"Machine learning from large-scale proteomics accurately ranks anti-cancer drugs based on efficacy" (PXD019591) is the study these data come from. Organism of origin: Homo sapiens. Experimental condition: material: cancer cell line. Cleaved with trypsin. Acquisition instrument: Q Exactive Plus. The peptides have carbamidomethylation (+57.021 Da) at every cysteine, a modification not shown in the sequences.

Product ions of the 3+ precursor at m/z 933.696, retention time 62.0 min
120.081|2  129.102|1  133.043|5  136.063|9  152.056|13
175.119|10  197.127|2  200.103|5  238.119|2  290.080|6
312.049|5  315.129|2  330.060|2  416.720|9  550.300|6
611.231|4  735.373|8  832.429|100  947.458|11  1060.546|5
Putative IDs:
  AQDS[+79.9663]VGRS[+79.9663]DNEMCELDPGQFIDR	good
Formula: C106H169N33O48P2S2 | Share of listed intensity explained: 84% | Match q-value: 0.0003 | Organism: Homo sapiens | Order not fixed by the main ion series: A1-Q2, S4-E14, G18-Q19, F20-D22
Peaks accounted for:
832.429,y7
947.458,y8
175.119,y1
416.720,y7²⁺
735.373,y6
290.080,int. CE
550.300,y4
200.103,b2
133.043,imm. C(cam)
1060.546,y9
611.231,b11-H3PO4²⁺
315.129,b3
120.081,imm. F